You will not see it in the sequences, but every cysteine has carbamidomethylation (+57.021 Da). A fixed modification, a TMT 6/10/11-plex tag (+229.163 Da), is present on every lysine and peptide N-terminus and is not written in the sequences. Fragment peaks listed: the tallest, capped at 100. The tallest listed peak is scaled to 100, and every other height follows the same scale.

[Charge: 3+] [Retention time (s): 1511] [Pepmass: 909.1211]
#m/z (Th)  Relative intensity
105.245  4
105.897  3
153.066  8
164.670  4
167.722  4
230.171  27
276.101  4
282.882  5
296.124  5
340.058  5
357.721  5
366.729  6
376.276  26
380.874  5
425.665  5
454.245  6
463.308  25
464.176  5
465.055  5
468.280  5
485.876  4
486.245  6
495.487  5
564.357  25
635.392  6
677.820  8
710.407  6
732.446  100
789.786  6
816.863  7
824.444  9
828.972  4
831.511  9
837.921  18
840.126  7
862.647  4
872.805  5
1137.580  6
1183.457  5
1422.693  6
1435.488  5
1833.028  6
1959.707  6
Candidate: HTIENM[Oxidation]TETSM[Oxidation]QTEVPATSK, probability 99%
Modifications: oxidation on M6 and oxidation on M11
Theoretical neutral mass: 2724.3352 Da
Intensity explained: 62%
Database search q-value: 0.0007
Source protein: Cordon-bleu protein-like 1 (Cobll1, Q3UMF0)
Residues whose order the peaks leave open: H1-T2, I3-E4, T7-E14
Fragment assignments: 230.171 -> cleaved tag; 276.101 -> internal M[Oxidation]Q; 357.721 -> y5-H2O(2+); 366.729 -> y5(2+); 376.276 -> y1; 463.308 -> y2; 468.280 -> b2; 486.245 -> b6(2+); 564.357 -> y3; 635.392 -> y4; 710.407 -> b4; 732.446 -> y5; 824.444 -> b5; 831.511 -> y6; 1137.580 -> b8-CH4SO

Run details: The sample comes from Mus musculus. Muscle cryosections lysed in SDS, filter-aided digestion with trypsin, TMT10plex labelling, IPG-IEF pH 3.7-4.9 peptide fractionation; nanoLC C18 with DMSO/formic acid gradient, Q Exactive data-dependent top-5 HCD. The sample: strain: C57BL/6 background; material: tibialis anterior muscle; health: mixed: healthy and Duchenne muscular dystrophy models; time: 80 weeks of age; multiplexed genotypes: wild type, mdx, mdx52 (3 mice each); fraction: IEF fraction 67. For digestion, trypsin was used. Recorded with HCD fragmentation (instrument: Q Exactive).